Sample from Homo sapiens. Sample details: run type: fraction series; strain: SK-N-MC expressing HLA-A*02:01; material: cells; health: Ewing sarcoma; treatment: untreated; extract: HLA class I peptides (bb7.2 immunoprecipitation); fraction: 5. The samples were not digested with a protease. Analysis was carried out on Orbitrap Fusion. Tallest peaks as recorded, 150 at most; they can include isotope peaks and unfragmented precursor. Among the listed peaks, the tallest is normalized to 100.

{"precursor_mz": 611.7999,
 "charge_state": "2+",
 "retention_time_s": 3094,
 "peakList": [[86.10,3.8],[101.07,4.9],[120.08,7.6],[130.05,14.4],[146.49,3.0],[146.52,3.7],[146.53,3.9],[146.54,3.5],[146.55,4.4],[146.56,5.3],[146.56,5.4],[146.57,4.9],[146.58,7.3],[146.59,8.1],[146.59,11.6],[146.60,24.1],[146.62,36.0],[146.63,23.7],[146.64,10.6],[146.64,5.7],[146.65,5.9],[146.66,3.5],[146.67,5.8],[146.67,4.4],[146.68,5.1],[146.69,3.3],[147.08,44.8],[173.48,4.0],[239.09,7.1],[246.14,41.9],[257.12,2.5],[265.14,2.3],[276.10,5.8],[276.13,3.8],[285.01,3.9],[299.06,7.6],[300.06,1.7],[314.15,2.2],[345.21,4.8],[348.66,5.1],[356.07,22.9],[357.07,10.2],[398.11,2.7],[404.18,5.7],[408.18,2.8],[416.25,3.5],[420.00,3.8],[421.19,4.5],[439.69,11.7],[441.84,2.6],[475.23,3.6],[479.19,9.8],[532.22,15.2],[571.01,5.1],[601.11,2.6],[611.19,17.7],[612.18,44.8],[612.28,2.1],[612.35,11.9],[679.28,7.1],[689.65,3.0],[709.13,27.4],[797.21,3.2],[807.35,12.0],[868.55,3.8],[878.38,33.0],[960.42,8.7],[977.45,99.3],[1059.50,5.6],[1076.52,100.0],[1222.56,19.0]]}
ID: M(ox)QQQFQAVVQ, 99%
PTMs: oxidation on M1
Bonds covered: 7 of 9
Protein's organism: Homo sapiens
Observed mass: 1221.585 Da
Order not fixed by the main ion series: M1-Q2
Peak labels:
1076.52	b9
977.45	b8
147.08	y1
246.14	y2
878.38	b7
532.22	b4
130.05	y1-17
807.35	b6
960.42	b8-17
120.08	immonium F
679.28	b5
276.10	b2
1059.50	b9-17
101.07	immonium Q
345.21	y3
276.13	internal-QF
475.23	internal-QFQA
416.25	y4
257.12	internal-QQ